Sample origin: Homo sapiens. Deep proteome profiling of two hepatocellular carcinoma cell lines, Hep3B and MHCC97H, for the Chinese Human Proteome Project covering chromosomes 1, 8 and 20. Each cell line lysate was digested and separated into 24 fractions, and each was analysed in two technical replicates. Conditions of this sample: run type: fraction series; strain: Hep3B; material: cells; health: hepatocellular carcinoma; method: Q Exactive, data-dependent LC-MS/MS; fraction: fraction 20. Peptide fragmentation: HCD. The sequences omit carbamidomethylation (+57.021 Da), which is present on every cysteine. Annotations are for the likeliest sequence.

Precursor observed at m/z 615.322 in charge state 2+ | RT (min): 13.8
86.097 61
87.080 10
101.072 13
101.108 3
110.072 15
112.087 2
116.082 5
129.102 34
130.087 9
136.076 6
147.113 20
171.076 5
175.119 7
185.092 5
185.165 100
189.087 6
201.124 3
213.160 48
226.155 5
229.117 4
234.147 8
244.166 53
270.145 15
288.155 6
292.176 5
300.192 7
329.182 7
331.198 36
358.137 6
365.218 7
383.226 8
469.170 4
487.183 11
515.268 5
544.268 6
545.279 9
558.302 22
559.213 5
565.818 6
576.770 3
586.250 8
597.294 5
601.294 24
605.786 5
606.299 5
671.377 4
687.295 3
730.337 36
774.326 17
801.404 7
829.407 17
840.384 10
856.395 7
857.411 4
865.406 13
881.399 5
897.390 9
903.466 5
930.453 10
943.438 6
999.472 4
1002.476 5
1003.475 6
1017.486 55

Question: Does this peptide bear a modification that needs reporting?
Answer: No, none to report.

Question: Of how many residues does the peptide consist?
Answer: Length: 12 residues.

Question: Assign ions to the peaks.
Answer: imm L/I = 86.097; imm Q = 101.072; imm K = 101.108; y1-H2O+ = 129.102; y1-NH3+ = 130.087; y1+ = 147.113; internal ST-H2O = 171.076; a2+ = 185.165; internal ST = 189.087; internal TV = 201.124; b2+ = 213.160; y2-H2O+ = 226.155; internal VE = 229.117; y2+ = 244.166; internal VST-H2O = 270.145; internal VST = 288.155; b3+ = 300.192; internal GGQD = 358.137; b4-H2O+ = 383.226; y5+ = 544.268; y6+ = 601.294; y7+ = 730.337; y8+ = 829.407; y9+ = 930.453; y10-H2O+ = 999.472; y10+ = 1017.486

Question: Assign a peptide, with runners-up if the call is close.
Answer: LVSTVEGGQDPK (prob. 0.99)

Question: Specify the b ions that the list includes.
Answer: b2 and b3.

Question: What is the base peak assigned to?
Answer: At m/z 185.165 the ion is a2+, which denotes the first 2 residues (LV), charge 1+, minus CO.